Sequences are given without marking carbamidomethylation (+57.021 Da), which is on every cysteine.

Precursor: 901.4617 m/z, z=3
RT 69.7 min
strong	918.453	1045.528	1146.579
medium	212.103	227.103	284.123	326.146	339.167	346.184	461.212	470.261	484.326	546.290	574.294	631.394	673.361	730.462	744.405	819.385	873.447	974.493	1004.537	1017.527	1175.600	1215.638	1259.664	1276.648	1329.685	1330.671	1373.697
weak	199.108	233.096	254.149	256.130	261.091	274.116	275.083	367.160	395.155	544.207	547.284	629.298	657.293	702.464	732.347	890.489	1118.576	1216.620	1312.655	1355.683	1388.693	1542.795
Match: TRLIFVCNPNNPTGTVVSADELER, firm, 99%
Elemental formula: C115H188N34O39S
Mass error: +5.1 ppm
Bonds covered: 15 of 23
Measured neutral mass: 2701.363 Da
Peak assignments: 918.45: y8, 1373.70: y13, 1004.54: b8, 819.39: y7, 1175.60: y11, 1329.69: b11, 730.46: b6, 212.10: int. NP, 1017.53: y9, 484.33: b4, 1215.64: b10, 326.15: int. NPN, 546.29: y4, 631.39: b5, 1276.65: y12, 890.49: b7, 1118.58: y10, 732.35: y6, 199.11: int. PT, 256.13: int. PTG, 1355.68: y13-H2O, 275.08: int. CN, 702.46: a6, 1312.66: b11-NH3
Probable co-eluting peptide: MEGPEITATEAVLDNGR (2+, m/z 901.93): 261.09: b2, 346.18: y3, 461.21: y4, 544.21: b5, 574.29: y5, 657.29: b6, 673.36: y6, 744.41: y7, 873.45: y8, 974.49: y9, 1045.53: y10, 1146.58: y11, 1259.66: y12

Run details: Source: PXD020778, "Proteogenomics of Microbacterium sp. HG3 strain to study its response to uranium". In terms of species, the sample is from Microbacterium sp. Conditions of this sample: strain: HG3. Proteins were digested with trypsin. Run on Q Exactive HF.